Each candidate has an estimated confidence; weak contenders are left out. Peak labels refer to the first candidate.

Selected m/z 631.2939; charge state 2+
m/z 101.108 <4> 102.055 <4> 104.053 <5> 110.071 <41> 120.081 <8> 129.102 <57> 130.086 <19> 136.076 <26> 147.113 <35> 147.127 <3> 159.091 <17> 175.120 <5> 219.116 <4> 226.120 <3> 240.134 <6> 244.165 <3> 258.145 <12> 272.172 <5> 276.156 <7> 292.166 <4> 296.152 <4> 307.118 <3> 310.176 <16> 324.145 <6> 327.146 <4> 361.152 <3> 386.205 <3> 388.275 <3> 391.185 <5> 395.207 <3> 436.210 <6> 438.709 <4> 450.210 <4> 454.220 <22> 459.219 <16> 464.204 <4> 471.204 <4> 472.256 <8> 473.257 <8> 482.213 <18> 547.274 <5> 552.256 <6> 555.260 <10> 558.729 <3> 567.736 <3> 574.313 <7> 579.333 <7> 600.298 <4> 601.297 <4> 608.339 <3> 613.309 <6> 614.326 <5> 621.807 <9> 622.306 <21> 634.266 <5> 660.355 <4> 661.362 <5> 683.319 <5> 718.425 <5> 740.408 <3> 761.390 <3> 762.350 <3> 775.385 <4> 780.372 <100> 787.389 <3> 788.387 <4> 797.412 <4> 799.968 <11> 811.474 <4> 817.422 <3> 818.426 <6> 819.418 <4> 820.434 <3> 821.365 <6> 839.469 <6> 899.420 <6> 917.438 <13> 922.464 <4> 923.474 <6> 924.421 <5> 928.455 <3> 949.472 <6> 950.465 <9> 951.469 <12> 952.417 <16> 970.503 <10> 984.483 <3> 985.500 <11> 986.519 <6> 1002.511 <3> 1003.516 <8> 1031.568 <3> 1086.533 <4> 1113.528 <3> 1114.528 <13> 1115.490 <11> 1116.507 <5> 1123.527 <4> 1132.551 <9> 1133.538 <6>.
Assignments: 147.113 y1+ | 310.176 y2+ | 555.260 y5+ | 683.319 y6+ | 780.372 y7+ | 917.438 y8+ | 459.219 y8++ | 552.256 y9++ | 482.213 b4+ | 821.365 b8+ | 952.417 b9+ | 1115.490 b10+ | 129.102 y1-H2O+ | 130.086 y1-NH3+ | 292.166 y2-H2O+ | 327.146 b3-H2O+ | 464.204 b4-H2O+ | 454.220 a4+ | 924.421 a9+ | 226.120 int(PQ) | 296.152 int(WH-CO) | 324.145 int(WH) | 471.204 int(PQGGM) | 634.266 int(PQGGMY) | 101.108 immonium K | 104.053 immonium M | 110.071 immonium H | 136.076 immonium Y | 159.091 immonium W
Best candidate: GTWHPQGGMYK
How sure: 99%
Modified residues: none
Chemical formula: C57H80N16O15S
Theoretical neutral mass: 1260.5710 Da
Precursor error: +1.8 ppm
Bonds covered: 8 of 10
Protein match: Phytoene desaturase (Celly_0458, F0R9H1)
Residues: 212-222
Organism: Cellulophaga lytica
Measured neutral mass: 1260.573 Da
Specificity: one end was not made by the enzyme

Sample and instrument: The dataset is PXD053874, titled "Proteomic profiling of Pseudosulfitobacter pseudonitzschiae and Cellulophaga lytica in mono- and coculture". The study covers Cellulophaga lytica and Pseudosulfitobacter pseudonitzschiae. Conditions of this sample: material: cells from agar colonies; medium: RMAR agar (1.2% agar). Digestion enzyme: trypsin. Acquisition details: instrument Orbitrap Exploris 480, fragmentation HCD.